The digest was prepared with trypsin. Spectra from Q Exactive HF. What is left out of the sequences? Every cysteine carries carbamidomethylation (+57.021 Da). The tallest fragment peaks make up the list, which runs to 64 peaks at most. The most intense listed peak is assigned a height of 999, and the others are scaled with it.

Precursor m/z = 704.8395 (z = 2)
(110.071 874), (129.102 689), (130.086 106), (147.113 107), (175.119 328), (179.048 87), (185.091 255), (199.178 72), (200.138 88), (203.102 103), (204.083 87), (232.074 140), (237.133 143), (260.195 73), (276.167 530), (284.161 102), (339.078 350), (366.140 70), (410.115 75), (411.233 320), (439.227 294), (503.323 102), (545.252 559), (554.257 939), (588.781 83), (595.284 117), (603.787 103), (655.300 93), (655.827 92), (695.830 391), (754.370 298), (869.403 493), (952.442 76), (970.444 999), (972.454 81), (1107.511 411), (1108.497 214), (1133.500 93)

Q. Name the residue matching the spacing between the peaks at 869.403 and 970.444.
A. The observed gap, 101.041, agrees with the residue mass of threonine (T), 101.048.

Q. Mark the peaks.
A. y1 at 175.119, y2 at 276.167, y6 at 754.370, y7 at 869.403, y8 at 970.444, y9 at 1107.511, y9^2 at 554.257, y10^2 at 603.787, b2 at 203.102, b4 at 439.227, b6 at 655.300, b10 at 1133.500, y8-H2O at 952.442, y9-H2O^2 at 545.252, y10-NH3^2 at 595.284, b2-H2O at 185.091, b3-H2O at 284.161, a4 at 411.233, precursor-H2O^2 at 695.830, internal VH at 237.133, Imm-H at 110.071

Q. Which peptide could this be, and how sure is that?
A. TTVHTDYSVETR
Estimated confidence: very strong
Competing matches: -

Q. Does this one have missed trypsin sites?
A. Count: 0.

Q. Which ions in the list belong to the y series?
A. y1, y2, y6, y7, y8, y9 and y10.